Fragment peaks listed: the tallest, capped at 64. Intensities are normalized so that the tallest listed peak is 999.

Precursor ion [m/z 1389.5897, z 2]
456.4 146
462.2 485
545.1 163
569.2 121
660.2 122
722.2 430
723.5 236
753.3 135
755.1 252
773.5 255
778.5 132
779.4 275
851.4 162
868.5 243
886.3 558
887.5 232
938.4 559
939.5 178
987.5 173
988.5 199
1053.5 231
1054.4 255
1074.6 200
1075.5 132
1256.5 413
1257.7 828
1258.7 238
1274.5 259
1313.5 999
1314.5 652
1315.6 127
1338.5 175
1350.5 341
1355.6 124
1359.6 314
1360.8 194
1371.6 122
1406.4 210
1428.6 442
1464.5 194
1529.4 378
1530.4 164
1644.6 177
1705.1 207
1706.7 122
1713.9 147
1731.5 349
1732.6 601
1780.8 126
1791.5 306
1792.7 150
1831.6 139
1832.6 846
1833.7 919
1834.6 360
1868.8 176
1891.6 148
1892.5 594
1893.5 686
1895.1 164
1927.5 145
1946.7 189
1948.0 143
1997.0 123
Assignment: TDADAADLITSDC(+57.02)DPYDSEFITGER as its M+1 isotope
Confidence: 0.25
Precursor neutral mass: 2777.165 Da (M+1 peak)
Annotated peaks: 462.2 [y4+] | 545.1 [b6+] | 660.2 [b7+] | 722.2 [y6+] | 755.1 [b8-H2O+] | 773.5 [b8+] | 851.4 [y7+] | 868.5 [b9-H2O+] | 886.3 [b9+] | 887.5 [b9+ M+1] | 938.4 [y8+] | 939.5 [y8+ M+1] | 987.5 [b10+] | 1053.5 [y9+] | 1074.6 [b11+] | 1075.5 [b11+ M+1] | 1313.5 [y11+] | 1314.5 [y11+ M+1] | 1338.5 [y24++] | 1428.6 [y12+] | 1464.5 [b14+] | 1706.7 [b16-H2O+] | 1891.6 [y16+]

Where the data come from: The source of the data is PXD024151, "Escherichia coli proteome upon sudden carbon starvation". Origin (species): Escherichia coli. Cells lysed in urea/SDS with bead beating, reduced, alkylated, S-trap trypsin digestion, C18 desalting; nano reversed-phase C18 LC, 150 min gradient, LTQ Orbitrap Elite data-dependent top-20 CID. Conditions of this sample: material: cells. Protease: trypsin. Measured on LTQ Orbitrap Elite (CID). Fragment masses are of low resolution, good to about 0.5 m/z.